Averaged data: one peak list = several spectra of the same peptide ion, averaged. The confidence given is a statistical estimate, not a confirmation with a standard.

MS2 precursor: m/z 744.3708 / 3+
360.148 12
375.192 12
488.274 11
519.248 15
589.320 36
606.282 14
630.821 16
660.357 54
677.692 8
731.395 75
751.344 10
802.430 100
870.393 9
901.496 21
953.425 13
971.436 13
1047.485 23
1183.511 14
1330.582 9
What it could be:
1) YNAGLSYTTPDFVAAATLNNK (confidence 99%)
Mods: none
Formula: C100H151N25O33
Calculated monoisotopic mass: 2230.0906 Da
Intensity explained: 91%
Backbone bonds with an ion: 12 of 20
Order taken from the database: Y1-L5, Y7-T8, P10-D11, N19-K21
Peak labels: 360.148 = internal PDF | 375.192 = y3 | 488.274 = y4 | 519.248 = b5 | 589.320 = y5 | 606.282 = b6 | 630.821 = y12(2+) | 660.357 = y6 | 731.395 = y7 | 802.430 = y8 | 870.393 = b8 | 901.496 = y9 | 953.425 = b9-H2O | 971.436 = b9 | 1183.511 = b11 | 1330.582 = b12

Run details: The sample was prepared from Zea mays. Fragmentation was carried out by CID.